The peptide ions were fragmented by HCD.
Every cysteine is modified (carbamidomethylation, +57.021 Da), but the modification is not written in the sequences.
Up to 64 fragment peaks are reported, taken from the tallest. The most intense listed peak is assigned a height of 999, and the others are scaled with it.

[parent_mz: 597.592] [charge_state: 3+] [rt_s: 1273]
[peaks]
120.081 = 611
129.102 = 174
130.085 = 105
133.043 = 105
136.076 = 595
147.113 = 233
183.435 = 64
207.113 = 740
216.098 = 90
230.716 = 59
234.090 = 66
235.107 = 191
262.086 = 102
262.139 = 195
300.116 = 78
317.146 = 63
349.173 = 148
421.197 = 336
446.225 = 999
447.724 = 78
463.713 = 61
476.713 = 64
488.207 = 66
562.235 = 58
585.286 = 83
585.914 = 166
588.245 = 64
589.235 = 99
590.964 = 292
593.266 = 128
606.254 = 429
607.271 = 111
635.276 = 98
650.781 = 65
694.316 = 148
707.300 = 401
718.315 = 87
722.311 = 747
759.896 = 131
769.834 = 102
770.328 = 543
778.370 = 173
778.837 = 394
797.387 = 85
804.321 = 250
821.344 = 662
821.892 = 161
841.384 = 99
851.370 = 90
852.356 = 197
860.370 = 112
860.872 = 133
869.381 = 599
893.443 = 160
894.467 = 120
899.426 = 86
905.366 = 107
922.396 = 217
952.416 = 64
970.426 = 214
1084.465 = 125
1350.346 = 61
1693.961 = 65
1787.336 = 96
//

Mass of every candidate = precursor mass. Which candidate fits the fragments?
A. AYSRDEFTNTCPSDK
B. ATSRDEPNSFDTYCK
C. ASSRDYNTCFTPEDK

A
Matched b and y ions per candidate: 16 for A, 2 for B and 3 for C.

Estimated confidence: 99%
What each peak is: 446.225 y4, 722.311 b6, 207.113 a2, 821.344 y7, 120.081 F immonium, 869.381 b7, 136.076 Y immonium, 770.328 y13-NH3++, 606.254 y5, 707.300 y6, 778.837 y13++, 804.321 y7-NH3, 147.113 y1, 922.396 y8, 970.426 b8, 852.356 b7-NH3, 262.139 y2, 235.107 b2, 129.102 y1-H2O, 694.316 a6, 349.173 y3, 860.872 y14++ isotope, 593.266 b5, 1084.465 b9, 860.370 y14++, 905.366 y8-NH3, 133.043 C(cam) immonium, 130.085 y1-NH3, 262.086 int(TC), 769.834 y13-H2O++, 841.384 a7, 589.235 y5-NH3, 216.098 int(TN), 851.370 b7-H2O, 300.116 int(PSD), 234.090 int(TC-CO), 488.207 int(SRDE), 588.245 y5-H2O, 952.416 b8-H2O, 476.713 b8-H2O++, 317.146 int(TNT)